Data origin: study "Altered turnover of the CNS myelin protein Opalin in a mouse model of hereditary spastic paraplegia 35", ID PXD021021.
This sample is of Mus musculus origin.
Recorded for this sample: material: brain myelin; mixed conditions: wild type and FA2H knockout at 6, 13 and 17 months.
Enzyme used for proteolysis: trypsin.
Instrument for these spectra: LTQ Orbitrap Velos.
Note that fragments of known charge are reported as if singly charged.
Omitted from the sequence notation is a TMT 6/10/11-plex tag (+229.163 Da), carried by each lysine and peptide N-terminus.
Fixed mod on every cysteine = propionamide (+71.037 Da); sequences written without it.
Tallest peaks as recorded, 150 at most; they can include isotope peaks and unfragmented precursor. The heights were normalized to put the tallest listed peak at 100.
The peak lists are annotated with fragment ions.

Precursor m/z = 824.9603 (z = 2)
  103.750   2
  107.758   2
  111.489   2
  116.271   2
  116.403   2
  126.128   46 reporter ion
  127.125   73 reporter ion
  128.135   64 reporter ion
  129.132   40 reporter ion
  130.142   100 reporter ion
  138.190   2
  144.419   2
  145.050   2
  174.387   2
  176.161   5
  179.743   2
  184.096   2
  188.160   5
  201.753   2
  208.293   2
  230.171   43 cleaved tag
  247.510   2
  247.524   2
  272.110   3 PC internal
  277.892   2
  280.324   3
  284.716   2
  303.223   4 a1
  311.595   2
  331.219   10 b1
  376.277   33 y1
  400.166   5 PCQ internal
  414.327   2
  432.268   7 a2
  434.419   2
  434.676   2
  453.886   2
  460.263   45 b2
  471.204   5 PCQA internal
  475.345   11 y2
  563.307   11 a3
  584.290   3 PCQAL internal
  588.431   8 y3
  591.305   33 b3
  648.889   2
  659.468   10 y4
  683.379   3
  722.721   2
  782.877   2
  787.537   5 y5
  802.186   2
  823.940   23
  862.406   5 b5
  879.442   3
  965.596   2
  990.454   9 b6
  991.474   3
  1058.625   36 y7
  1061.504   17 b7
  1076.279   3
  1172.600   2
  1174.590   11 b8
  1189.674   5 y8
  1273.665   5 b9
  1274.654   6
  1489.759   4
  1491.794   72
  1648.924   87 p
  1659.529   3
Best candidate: TEMPCQALVK - 0.99
Elemental formula: C66[13C]8H127N15[15N]2O20S2
Calculated monoisotopic mass: 1647.9094 Da
Bond coverage: 8 of 9
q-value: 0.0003
From protein: Cytoskeleton-associated protein 5 (Ckap5, A2AGT5)
Residues: 633-642
Species: Mus musculus
Observed mass: 1647.906 Da
Order not shown by the fragments: P4-C5